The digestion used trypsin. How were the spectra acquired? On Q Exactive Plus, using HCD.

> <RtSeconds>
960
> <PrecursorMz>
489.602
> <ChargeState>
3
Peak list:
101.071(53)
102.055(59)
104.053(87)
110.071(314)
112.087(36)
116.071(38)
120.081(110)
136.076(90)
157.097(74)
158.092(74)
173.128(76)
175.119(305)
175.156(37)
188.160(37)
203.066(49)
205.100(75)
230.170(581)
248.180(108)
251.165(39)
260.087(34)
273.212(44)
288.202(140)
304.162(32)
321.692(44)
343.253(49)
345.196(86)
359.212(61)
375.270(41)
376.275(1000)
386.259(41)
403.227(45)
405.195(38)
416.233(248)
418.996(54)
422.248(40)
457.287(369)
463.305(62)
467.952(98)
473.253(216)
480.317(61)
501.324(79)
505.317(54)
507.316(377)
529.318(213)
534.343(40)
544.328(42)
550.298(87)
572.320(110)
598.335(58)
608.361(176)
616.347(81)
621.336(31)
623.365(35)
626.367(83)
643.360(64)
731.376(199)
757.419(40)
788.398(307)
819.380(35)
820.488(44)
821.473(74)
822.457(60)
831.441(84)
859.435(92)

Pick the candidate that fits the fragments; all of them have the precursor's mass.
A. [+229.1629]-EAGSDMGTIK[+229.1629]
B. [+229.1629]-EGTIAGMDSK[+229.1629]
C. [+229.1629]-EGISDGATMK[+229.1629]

Option C, [+229.1629]-EGISDGATMK[+229.1629]. Matching the b and y ions to the spectrum gives 2 for A, 4 for B and 10 for C.

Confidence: 0.99
Fragment matches: 376.28 = y1, 507.32 = y2, 608.36 = y3, 359.21 = b1, 416.23 = b2, 529.32 = b3, 616.35 = b4, 731.38 = b5, 788.40 = b6, 859.44 = b7, 598.34 = b4-H2O, 501.32 = a3, 831.44 = a7, 260.09 = int SDG, 102.06 = imm. E, 104.05 = imm. M, 230.17 = tag ion